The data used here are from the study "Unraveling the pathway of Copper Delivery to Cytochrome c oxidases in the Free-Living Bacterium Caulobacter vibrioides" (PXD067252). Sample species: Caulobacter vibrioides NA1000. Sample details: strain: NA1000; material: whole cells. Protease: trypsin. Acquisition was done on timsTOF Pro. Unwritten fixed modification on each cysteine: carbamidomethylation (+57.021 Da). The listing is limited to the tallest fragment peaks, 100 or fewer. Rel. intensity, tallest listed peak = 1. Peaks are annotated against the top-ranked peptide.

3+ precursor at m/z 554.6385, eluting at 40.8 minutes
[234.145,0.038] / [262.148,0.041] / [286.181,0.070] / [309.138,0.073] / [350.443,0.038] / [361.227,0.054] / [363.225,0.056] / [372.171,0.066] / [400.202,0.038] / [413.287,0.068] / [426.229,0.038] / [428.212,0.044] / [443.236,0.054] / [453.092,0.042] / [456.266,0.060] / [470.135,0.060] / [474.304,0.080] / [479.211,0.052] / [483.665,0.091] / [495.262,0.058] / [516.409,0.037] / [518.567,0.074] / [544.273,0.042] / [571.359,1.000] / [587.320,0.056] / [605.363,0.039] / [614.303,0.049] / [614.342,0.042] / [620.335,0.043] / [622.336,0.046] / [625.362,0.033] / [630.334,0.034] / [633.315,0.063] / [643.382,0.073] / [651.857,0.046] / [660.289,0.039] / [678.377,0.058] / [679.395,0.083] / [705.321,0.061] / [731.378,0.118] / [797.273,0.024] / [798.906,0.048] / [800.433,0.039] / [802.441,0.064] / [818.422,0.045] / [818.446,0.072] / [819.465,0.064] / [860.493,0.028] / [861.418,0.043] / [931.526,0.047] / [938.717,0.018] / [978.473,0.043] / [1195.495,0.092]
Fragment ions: y2 at 262.148, y4 at 474.304, y5 at 571.359, y5(2+) at 286.181, y6 at 731.378, b8 at 818.446, b9 at 931.526, y11-NH3(2+) at 630.334, b8-H2O at 800.433
Likeliest peptide: GKAEALTFLCPLVSR
Assignment confidence: very likely
Close rivals: nothing close
Modified residues: only the fixed ones; Chemical formula: C74H124N20O21S; Theoretical neutral mass: 1660.8971 Da; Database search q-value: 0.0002; Source protein: Diacylglycerol kinase related protein (CCNA_03670, A0A0H3CCS9); Organism: Caulobacter vibrioides; Measured neutral mass: 1660.894 Da; Residues the ladder does not order: G1-F8, L12-V13, S14-R15